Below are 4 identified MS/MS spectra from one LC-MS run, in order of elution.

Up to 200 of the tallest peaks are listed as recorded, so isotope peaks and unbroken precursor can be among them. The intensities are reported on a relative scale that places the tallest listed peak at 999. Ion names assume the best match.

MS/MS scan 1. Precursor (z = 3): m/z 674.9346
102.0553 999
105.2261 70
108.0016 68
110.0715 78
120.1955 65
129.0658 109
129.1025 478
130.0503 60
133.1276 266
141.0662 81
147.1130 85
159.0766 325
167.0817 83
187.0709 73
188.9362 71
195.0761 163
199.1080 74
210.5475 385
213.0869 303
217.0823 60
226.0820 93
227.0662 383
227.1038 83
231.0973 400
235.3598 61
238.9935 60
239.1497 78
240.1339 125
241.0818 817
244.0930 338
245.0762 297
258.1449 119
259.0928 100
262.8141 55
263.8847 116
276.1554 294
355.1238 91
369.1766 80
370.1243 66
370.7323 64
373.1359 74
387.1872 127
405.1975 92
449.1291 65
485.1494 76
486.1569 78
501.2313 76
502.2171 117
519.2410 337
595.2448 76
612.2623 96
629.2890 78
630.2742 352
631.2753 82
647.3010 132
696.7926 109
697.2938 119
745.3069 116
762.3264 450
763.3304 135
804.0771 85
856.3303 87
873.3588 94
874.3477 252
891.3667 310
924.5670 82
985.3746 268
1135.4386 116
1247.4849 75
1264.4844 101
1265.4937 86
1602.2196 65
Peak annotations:
- y(1), 147.1130
- y(2), 276.1554
- y(3), 405.1975
- y(4), 519.2410
- y(5), 647.3010
- y(6), 762.3264
- y(7), 891.3667
- y(9), 1135.4386
- y(10), 1264.4844
- y(11)^2, 696.7926
- b(2), 259.0928
- y(1)-18, 129.1025
- y(2)-18, 258.1449
- y(3)-18, 387.1872
- y(4)-18, 501.2313
- y(4)-17, 502.2171
- y(5)-18, 629.2890
- y(5)-17, 630.2742
- y(6)-17, 745.3069
- y(7)-18, 873.3588
- y(7)-17, 874.3477
- b(2)-18, 241.0818
- b(3)-18, 370.1243
- b(4)-18, 485.1494
- b(8)-18, 985.3746
- a(1), 102.0553
- a(2), 231.0973
- internal ED-28, 217.0823
- internal ED-18, 227.0662
- internal DQ, 244.0930
- internal ED, 245.0762
- internal EDQ-18, 355.1238
- internal EDQ, 373.1359
- y(5)-17 isotope, 631.2753
- y(11)^2 isotope, 697.2938
- y(6) isotope, 763.3304
- y(10) isotope, 1265.4937
Candidate peptides:
1. EEEDQKEDEEDQNEEK - 0.99
Observed mass: 2021.782 Da

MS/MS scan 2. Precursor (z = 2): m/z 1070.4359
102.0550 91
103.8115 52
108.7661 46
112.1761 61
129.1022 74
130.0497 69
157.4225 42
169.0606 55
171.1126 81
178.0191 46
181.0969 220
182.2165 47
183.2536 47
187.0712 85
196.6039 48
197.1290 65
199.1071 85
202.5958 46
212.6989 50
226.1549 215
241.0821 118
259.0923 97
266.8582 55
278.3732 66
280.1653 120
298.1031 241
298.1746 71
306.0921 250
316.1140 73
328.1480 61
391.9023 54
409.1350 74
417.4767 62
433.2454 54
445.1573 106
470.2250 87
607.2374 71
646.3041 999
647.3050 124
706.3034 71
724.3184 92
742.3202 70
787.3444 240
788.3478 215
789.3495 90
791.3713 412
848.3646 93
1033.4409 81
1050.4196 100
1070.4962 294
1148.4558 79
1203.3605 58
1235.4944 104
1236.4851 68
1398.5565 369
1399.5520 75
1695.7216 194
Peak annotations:
- y(6), 646.3041
- y(9), 1033.4409
- y(10), 1148.4558
- y(11), 1235.4944
- y(12), 1398.5565
- y(15), 1695.7216
- y(15)^2, 848.3646
- b(2), 187.0712
- b(3), 316.1140
- b(4), 445.1573
- b(7), 742.3202
- b(2)-18, 169.0606
- b(3)-18, 298.1031
- b(7)-18, 724.3184
- a(1), 102.0550
- internal PT-28, 171.1126
- internal PT-18, 181.0969
- internal PT, 199.1071
- internal PK, 226.1549
- internal EE-18, 241.0821
- internal EE, 259.0923
- internal PTV-18, 280.1653
- internal PTV, 298.1746
- internal EPT, 328.1480
- internal EPKD, 470.2250
- y(6) isotope, 647.3050
- y(12) isotope, 1399.5520
Candidate peptides:
1. EGEEPTVYSDEEEPKDESA - 0.90
Observed mass: 2138.857 Da

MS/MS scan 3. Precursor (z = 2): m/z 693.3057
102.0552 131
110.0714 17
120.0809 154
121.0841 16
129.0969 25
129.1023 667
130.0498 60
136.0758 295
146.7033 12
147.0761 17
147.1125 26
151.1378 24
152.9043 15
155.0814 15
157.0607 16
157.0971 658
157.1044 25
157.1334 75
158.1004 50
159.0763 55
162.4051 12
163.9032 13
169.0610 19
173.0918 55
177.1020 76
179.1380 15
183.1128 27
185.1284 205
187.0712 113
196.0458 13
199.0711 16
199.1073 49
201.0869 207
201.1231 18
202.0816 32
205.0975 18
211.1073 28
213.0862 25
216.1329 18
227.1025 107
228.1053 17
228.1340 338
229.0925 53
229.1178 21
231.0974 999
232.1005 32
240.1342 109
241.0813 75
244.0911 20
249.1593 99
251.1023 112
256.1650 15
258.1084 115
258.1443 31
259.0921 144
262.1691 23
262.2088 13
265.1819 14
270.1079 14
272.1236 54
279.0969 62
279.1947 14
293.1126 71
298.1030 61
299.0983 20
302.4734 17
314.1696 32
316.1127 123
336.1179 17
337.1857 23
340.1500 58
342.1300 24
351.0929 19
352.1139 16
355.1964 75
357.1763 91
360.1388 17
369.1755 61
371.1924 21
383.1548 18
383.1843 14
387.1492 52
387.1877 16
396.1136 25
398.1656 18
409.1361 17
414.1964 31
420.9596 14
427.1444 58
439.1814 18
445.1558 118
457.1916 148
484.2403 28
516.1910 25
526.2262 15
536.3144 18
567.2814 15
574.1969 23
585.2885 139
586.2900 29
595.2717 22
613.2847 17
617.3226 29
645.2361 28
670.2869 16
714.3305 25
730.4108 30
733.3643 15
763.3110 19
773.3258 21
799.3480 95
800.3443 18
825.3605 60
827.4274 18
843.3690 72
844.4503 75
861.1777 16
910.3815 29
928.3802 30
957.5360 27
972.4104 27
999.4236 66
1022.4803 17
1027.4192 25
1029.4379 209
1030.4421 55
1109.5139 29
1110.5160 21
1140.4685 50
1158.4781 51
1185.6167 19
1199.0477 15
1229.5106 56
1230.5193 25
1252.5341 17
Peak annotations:
- y(2), 231.0974
- y(3), 360.1388
- y(4), 457.1916
- y(5), 585.2885
- y(6), 714.3305
- y(7), 843.3690
- y(8), 972.4104
- y(9), 1029.4379
- y(10), 1158.4781
- y(11), 1229.5106
- b(1), 157.0971
- b(2), 228.1340
- b(3), 357.1763
- b(4), 414.1964
- y(2)-18, 213.0862
- y(3)-18, 342.1300
- y(4)-18, 439.1814
- y(5)-18, 567.2814
- y(7)-18, 825.3605
- y(10)-18, 1140.4685
- a(1), 129.1023
- internal EG-28, 159.0763
- internal EG-18, 169.0610
- internal AE-28, 173.0918
- internal EG, 187.0712
- internal PE-28, 199.1073
- internal AE, 201.0869
- internal PE, 227.1025
- internal EK-18, 240.1342
- internal EE-18, 241.0813
- internal AEG, 258.1084
- internal EK, 258.1443
- internal EE, 259.0921
- internal EGE-18, 298.1030
- internal EGE, 316.1127
- internal EKP-18, 337.1857
- internal EKP, 355.1964
- internal EEK-18, 369.1755
- internal AEGE, 387.1492
- internal EEK, 387.1877
- internal EGEE, 445.1558
- internal EEKP, 484.2403
- E immonium, 102.0552
- b(1) isotope, 158.1004
- internal PE isotope, 228.1053
- y(2) isotope, 232.1005
- y(5) isotope, 586.2900
- y(9) isotope, 1030.4421
- y(11) isotope, 1230.5193
Candidate peptides:
1. (+43.01)-LAEGEEEKPEPD - 0.99
Observed mass: 1384.597 Da

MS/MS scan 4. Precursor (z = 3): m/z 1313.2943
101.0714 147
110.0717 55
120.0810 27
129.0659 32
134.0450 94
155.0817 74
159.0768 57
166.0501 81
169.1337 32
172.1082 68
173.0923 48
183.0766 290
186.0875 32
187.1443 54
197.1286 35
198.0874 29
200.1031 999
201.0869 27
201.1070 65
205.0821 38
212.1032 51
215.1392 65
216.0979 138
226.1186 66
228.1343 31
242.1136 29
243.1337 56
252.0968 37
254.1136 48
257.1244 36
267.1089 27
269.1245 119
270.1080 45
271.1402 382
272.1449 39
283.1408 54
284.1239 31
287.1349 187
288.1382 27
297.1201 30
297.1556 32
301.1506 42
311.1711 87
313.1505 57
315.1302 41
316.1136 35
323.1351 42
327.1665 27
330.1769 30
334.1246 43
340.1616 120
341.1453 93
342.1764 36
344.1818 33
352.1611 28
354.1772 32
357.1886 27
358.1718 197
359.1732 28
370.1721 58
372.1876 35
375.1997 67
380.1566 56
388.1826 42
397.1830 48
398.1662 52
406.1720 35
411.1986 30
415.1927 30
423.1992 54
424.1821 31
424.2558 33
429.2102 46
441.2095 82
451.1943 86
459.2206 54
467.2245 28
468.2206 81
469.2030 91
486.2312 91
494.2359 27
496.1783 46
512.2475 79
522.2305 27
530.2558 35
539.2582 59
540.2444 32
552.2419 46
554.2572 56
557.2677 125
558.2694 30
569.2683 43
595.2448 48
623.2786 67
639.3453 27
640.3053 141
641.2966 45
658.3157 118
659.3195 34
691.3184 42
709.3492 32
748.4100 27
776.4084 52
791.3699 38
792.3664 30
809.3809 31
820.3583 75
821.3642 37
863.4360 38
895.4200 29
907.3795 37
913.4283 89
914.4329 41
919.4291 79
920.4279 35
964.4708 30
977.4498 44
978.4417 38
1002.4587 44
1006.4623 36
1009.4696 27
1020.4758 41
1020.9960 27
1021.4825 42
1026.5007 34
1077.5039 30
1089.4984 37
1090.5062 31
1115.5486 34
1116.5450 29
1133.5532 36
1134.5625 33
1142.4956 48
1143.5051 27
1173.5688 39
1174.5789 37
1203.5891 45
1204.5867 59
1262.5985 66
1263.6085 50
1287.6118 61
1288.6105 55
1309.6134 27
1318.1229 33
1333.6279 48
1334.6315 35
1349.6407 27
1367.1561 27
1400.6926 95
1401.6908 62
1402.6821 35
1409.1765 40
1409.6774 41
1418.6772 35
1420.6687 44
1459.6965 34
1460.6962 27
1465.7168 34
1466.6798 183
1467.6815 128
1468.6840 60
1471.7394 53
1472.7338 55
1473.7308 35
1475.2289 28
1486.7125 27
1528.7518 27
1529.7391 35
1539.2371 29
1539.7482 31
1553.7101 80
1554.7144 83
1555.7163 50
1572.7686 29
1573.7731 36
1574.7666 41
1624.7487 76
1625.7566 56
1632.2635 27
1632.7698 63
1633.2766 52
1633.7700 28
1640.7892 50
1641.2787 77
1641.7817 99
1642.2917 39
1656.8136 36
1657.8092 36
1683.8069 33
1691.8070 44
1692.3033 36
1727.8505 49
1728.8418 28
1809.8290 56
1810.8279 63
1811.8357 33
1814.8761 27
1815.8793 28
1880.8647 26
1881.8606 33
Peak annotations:
- y(1), 134.0450
- y(2), 205.0821
- y(3), 334.1246
- y(8), 913.4283
- y(10), 1142.4956
- y(13), 1466.6798
- y(14), 1553.7101
- y(15), 1624.7487
- y(17), 1809.8290
- y(18), 1880.8647
- y(30)^2, 1640.7892
- b(2), 200.1031
- b(3), 271.1402
- b(4), 358.1718
- b(5), 486.2312
- b(6), 557.2677
- b(7), 658.3157
- b(16), 1683.8069
- y(3)-18, 316.1136
- y(8)-18, 895.4200
- y(30)-17^2, 1632.2635
- b(2)-17, 183.0766
- b(3)-17, 254.1136
- b(4)-18, 340.1616
- b(4)-17, 341.1453
- b(5)-18, 468.2206
- b(5)-17, 469.2030
- b(6)-18, 539.2582
- b(6)-17, 540.2444
- b(7)-18, 640.3053
- b(19)-17^2, 1020.9960
- b(26)-17^2, 1333.6279
- a(2), 172.1082
- a(4), 330.1769
- internal AG, 129.0659
- internal AT-18, 155.0817
- internal AS, 159.0768
- internal PV-28, 169.1337
- internal AT, 173.0923
- internal GQ, 186.0875
- internal LT-28, 187.1443
- internal PV, 197.1286
- internal SQ-18, 198.0874
- internal EA, 201.0869
- internal PN, 212.1032
- internal LT, 215.1392
- internal SQ, 216.0979
- internal NL, 228.1343
- internal IE, 243.1337
- internal AGQ, 257.1244
- internal HE, 267.1089
- internal QAS-18, 269.1245
- internal QAT-18, 283.1408
- internal QAS, 287.1349
- internal QAT, 301.1506
- internal PVN, 311.1711
- internal NIN, 342.1764
- internal TIE, 344.1818
- internal ASPN, 370.1721
- internal SQAT, 388.1826
- internal QASQ, 415.1927
- internal PVNL, 424.2558
- internal HEVT, 467.2245
- internal NDHE, 496.1783
- internal PNIND, 554.2572
- internal PVNLTN, 639.3453
- internal PNINDH, 691.3184
- Q immonium, 101.0714
- H immonium, 110.0717
- F immonium, 120.0810
- b(2) isotope, 201.1070
- b(3) isotope, 272.1449
- internal QAS isotope, 288.1382
- b(4) isotope, 359.1732
- b(6) isotope, 558.2694
- b(7) isotope, 659.3195
- y(8) isotope, 914.4329
- y(10) isotope, 1143.5051
- y(13) isotope, 1467.6815
- y(13) 2nd isotope, 1468.6840
- y(14) isotope, 1554.7144
- y(14) 2nd isotope, 1555.7163
- y(15) isotope, 1625.7566
- y(30)-17^2 isotope, 1632.7698
- y(30)-17^2 2nd isotope, 1633.2766
- y(30)-17^2 3rd isotope, 1633.7700
- y(30)^2 isotope, 1641.2787
- y(30)^2 2nd isotope, 1641.7817
- y(30)^2 3rd isotope, 1642.2917
- y(17) isotope, 1810.8279
- y(17) 2nd isotope, 1811.8357
- y(18) isotope, 1881.8606
Candidate peptides:
1. AQASQATPVNLTNHSYFNLAGQASPNINDHEVTIEAD - 0.90
Observed mass: 3936.861 Da

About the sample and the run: organism=Homo sapiens. SILAC-labelled resting and IL-2-stimulated (5 min) T lymphocytes were mixed, nuclei isolated, proteins digested, phosphopeptides enriched with TiO2 beads and fractionated; LC-MS/MS on a Q Exactive. Experimental condition: material: T lymphocyte nuclei; extract: TiO2 phosphopeptide enrichment; silac mix: resting vs IL-2 stimulated 5 min. Fragmentation was carried out by HCD.